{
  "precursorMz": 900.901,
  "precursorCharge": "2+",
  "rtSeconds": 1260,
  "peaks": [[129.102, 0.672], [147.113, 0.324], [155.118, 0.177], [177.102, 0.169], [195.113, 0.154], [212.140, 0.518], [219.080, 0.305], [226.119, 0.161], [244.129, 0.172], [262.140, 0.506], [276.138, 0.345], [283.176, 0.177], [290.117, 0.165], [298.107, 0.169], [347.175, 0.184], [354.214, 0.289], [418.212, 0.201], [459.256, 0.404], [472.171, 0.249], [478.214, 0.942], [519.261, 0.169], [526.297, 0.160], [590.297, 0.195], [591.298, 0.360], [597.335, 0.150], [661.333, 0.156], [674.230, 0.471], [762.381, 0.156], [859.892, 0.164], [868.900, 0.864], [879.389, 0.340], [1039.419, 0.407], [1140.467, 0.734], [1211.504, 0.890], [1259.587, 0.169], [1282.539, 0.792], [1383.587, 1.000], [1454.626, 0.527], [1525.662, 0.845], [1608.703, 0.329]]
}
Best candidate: KM[Oxidation]AATAATC[Carbamidomethyl]C[Carbamidomethyl]QLSEDK 99%
Molecular formula: C70H121N21O28S3
Calculated monoisotopic mass: 1799.7852 Da
Explained intensity: 86%
From protein: Alpha-fetoprotein (AFP, P02771)
Location: 453-468
Neutral mass: 1799.787 Da
Order taken from the database: K1-M2, C10-Q11, S13-E14
Explained peaks: y(12) = 1383.587; y(4) = 478.214; y(10) = 1211.504; p-64^2 = 868.900; y(14) = 1525.662; y(11) = 1282.539; y(9) = 1140.467; y(1)-18 = 129.102; y(13) = 1454.626; b(2)-64 = 212.140; y(2) = 262.140; y(8) = 1039.419; y(5) = 591.298; b(2) = 276.138; y(7) = 879.389; y(15)-64 = 1608.703; y(1) = 147.113; internal M[Oxidation]A = 219.080; b(4)-64 = 354.214; b(4) = 418.212; b(6) = 590.297; b(3) = 347.175; b(3)-64 = 283.176; y(2)-18 = 244.129; b(5) = 519.261; b(12)-64 = 1259.587; internal M[Oxidation]AA = 290.117; b(6)-64 = 526.297; b(7) = 661.333; b(8) = 762.381; b(7)-64 = 597.335

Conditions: Sample from Homo sapiens. Experimental condition: clinical group: histologically normal; time: fetal; material: gut; extract: basic reversed-phase peptide fractionation; method: basic reversed-phase fractionation, LTQ Orbitrap Elite; fraction: 22. Digest: trypsin. The experiment used HCD for fragmentation.